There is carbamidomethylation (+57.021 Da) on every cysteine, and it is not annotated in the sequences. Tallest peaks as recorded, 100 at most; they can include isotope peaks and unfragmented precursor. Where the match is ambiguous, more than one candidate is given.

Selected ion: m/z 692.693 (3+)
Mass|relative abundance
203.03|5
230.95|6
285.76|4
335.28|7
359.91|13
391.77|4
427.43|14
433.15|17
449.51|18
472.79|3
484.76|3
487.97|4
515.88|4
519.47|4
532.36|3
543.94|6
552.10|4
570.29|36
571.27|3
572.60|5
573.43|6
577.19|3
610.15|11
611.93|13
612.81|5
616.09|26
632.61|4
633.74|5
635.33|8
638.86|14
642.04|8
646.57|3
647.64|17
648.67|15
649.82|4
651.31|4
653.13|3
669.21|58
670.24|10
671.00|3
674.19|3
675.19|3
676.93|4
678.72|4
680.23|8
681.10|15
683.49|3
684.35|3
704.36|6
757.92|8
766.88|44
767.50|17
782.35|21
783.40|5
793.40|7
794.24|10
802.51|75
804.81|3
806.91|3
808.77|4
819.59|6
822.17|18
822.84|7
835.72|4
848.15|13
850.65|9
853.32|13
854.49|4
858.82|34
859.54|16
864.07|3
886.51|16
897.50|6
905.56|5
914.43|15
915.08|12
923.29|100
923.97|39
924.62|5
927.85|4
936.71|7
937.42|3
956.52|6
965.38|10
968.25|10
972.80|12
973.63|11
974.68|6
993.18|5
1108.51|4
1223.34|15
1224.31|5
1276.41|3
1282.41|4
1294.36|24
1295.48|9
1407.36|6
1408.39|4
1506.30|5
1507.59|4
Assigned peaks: 203.03 a2, 230.95 b2, 359.91 b3, 427.43 y9^2+, 433.15 y5, 484.76 y10^2+, 552.10 y6-H2O, 570.29 y6, 571.27 y6 13C, 577.19 y12^2+, 611.93 b11^2+, 616.09 y18^3+, 638.86 b12-H2O^2+, 642.04 y13^2+, 647.64 b12^2+, 669.21 y7, 670.24 y7 13C, 681.10 b6, 704.36 b13^2+, 766.88 y15^2+, 782.35 y8, 783.40 y8 13C, 794.24 b7, 802.51 y16^2+, 822.17 b15^2+, 853.32 y9, 854.49 y9 13C, 858.82 y17^2+, 886.51 b17^2+, 914.43 y18-H2O^2+, 923.97 y18^2+, 965.38 b19^2+, 968.25 y10, 972.80 y19^2+, 1108.51 b10, 1223.34 b11, 1224.31 b11 13C, 1276.41 b12-H2O, 1282.41 y13, 1294.36 b12, 1295.48 b12 13C
Best hit: MVEIAHLENADAIVHGATGK (very strong)
Chemical formula: C89H146N26O29S; Monoisotopic mass: 2075.0470 Da; Matched intensity: 60%; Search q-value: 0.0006; Protein's organism: Trichococcus patagoniensis; Order taken from the database: N9-A10, G16-A17, T18-G19

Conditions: Sample: Trichococcus patagoniensis. Sample details: strain: DSM 18806T; material: cells; treatment: growth at 0 °C; extract: French press lysate, in-gel tryptic digest; fraction: gel slice c. Proteins were proteolysed with trypsin. Fragmentation: CID; instrument: LTQ Orbitrap. MS2 resolution: low (0.5 m/z tolerance).